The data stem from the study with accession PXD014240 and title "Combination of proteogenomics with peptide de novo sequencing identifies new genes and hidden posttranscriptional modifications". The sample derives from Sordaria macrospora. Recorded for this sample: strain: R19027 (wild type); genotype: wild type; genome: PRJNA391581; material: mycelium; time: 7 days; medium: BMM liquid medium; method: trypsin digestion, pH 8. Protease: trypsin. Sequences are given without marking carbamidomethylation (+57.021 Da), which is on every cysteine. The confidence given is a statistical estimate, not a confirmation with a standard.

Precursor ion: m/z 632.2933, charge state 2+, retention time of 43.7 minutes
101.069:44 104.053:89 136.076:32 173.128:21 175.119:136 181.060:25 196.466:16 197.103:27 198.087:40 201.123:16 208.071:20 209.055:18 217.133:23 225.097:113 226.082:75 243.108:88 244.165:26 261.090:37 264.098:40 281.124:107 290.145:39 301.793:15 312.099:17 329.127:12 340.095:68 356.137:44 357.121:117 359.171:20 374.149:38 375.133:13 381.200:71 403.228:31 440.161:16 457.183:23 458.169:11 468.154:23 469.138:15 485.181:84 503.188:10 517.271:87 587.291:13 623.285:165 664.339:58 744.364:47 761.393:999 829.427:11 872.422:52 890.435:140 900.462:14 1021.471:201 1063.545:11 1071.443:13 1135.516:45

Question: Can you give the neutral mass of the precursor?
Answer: 1262.572 Da, calculated as (m/z − 1.00728) × 2.

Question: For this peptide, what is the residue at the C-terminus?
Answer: R = arginine.

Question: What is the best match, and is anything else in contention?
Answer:
1. QNMEPFNLDR (0.99)

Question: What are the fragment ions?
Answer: a1 101.07, immonium M 104.05, y1 175.12, b2-H2O 225.10, b2-NH3 226.08, b2 243.11, int. ME 261.09, y2 290.15, b3-H2O 356.14, b3-NH3 357.12, int. PFN 359.17, b3 374.15, int. NME 375.13, y6 2+ 381.20, y3 403.23, b4-H2O 485.18, b4 503.19, y4 517.27, prec-H2O 2+ 623.29, y5 664.34, y6-NH3 744.36, y6 761.39, y7-H2O 872.42, y7 890.44, y8 1021.47, y9 1135.52